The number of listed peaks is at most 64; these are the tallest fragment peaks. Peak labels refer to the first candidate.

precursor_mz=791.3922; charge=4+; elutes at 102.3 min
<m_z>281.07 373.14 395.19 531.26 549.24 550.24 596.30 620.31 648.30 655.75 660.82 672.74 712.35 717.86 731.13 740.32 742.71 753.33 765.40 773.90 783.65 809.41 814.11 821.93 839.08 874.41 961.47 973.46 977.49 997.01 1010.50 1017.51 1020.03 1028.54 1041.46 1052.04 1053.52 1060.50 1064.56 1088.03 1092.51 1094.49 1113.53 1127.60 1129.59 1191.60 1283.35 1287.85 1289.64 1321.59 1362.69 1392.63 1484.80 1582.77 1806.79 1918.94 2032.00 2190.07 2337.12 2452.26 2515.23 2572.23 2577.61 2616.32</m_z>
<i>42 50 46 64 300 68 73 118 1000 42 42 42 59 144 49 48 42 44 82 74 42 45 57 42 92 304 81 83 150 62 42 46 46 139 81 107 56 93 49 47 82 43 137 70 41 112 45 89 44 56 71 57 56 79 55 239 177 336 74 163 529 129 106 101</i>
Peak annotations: 765.40 [y6], 977.49 [y8 +PD], 1092.51 [y9 +D], 1191.60 [y10 +V], 596.30 [y10^2], 660.82 [y11^2 +E], 773.90 [y13^2 +II], 1918.94 [y16 +DQE], 2032.00 [y17 +L], 1052.04 [y18^2 +A], 2190.07 [y19 +S], 2515.23 [y22 +PEV], 839.08 [y22^3], 549.24 [b4], 648.30 [b5 +V], 874.41 [b7 +PE], 973.46 [b8 +V], 1060.50 [b9 +S], 1113.53 [b10-H2O], 620.31 [a5]
Top candidate: RDNYVPEVSALDQEIIEVDPDTKEM[+15.9949]LK
Chance of being right: 0.99
Mods: oxidation on M25 | Error: -1.3 ppm | Intensity explained: 59% | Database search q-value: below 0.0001 | Species: Homo sapiens | Order not fixed by the main ion series: R1-Y4, P6-E7, D12-E14, P20-D21, T22-K27

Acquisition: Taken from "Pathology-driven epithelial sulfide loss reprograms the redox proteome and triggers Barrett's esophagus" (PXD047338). The origin of the sample is Homo sapiens. Experimental condition: material: esophageal biopsy. Protease: trypsin. What were the spectra measured on? timsTOF Pro 2.